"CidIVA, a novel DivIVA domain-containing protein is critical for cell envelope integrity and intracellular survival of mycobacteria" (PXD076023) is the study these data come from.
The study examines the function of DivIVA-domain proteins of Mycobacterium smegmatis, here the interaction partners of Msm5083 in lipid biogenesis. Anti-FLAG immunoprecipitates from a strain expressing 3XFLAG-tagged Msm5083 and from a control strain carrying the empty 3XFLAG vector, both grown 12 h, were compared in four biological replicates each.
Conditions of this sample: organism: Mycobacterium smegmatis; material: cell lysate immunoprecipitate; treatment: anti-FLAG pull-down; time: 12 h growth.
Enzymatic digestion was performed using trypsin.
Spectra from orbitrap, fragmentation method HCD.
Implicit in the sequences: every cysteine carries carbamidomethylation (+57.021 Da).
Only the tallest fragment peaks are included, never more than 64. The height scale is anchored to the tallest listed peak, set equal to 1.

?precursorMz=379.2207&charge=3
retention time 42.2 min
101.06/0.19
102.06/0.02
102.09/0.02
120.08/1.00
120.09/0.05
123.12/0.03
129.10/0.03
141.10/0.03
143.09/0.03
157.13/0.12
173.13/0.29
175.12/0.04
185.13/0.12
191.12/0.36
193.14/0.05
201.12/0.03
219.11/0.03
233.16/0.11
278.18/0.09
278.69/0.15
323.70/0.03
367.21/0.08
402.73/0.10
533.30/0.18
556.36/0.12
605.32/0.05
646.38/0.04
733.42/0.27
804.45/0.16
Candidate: AFLASLTERK
Confidence: 99%
Elemental formula: C51H86N14O15
Calculated monoisotopic mass: 1134.6397 Da
Error: +0.5 ppm
Explained intensity: 75%
Cleavages seen: 5 of 9
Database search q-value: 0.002
Measured neutral mass: 1134.640 Da
What each peak is:
m/z 102.06: imm(E)
m/z 120.08: imm(F)
m/z 129.10: y1-H2O
m/z 157.13: internal LA-CO
m/z 173.13: internal SL-CO
m/z 185.13: internal LA
m/z 191.12: a2
m/z 201.12: internal SL
m/z 219.11: b2
m/z 323.70: y5²⁺
m/z 367.21: y6²⁺
m/z 402.73: y7²⁺
m/z 533.30: y4
m/z 646.38: y5
m/z 733.42: y6
m/z 804.45: y7